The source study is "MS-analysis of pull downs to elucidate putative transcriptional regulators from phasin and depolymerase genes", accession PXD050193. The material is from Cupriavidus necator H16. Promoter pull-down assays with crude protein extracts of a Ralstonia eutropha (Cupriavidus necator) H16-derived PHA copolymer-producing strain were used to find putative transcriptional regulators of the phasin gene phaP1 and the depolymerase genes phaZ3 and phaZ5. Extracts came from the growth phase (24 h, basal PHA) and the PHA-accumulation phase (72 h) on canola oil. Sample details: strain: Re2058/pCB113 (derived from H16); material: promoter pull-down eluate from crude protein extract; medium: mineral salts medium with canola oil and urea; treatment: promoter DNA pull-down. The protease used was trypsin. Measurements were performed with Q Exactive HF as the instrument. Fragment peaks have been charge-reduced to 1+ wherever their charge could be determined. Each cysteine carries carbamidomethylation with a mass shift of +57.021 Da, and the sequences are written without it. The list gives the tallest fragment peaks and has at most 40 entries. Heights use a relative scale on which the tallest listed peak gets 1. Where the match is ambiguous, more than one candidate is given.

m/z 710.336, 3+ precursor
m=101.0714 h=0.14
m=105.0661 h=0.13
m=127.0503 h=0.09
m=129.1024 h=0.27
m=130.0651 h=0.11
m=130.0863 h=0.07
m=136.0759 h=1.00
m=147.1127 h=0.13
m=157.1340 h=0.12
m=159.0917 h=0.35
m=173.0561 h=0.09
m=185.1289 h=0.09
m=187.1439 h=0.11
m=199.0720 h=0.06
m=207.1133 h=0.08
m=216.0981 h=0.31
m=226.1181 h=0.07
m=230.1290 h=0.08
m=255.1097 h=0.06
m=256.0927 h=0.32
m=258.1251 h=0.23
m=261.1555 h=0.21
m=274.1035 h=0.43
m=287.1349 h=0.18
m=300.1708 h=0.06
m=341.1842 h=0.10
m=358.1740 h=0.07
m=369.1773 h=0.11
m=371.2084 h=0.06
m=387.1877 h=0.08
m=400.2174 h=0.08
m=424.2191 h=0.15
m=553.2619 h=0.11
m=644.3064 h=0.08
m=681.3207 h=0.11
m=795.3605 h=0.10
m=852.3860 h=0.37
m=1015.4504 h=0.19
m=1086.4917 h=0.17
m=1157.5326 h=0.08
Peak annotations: 147.1127 y1; 261.1555 y2; 424.2191 y3; 553.2619 y4; 681.3207 y6; 795.3605 y7; 852.3860 y8; 1015.4504 y9; 1086.4917 y10; 1157.5326 y11; 173.0561 b2; 274.1035 b3; 387.1877 b4; 644.3064 b6; 129.1024 y1-H2O; 130.0863 y1-NH3; 256.0927 b3-H2O; 369.1773 b4-H2O; 157.1340 int(AI-CO); 185.1289 int(AI); 216.0981 int(SQ); 230.1290 int(WA-CO); 258.1251 int(WA); 287.1349 int(SQA); 300.1708 int(LW); 358.1740 int(SQAA); 371.2084 int(LWA); 400.2174 int(AISQ); 101.0714 imm. Q; 136.0759 imm. Y; 159.0917 imm. W
Possible peptides:
1. GDTLWAISQAAYGNGAEYNK (99%)
Chemical formula: C94H137N25O32 | Backbone bonds with an ion: 14 of 19 | Source protein: Potassium binding protein Kbp (lysM, Q0KCT9) | Position in protein: 121-140 | Stretches of unproven order: G1-D2, W5-A6, I7-Q9, G15-A16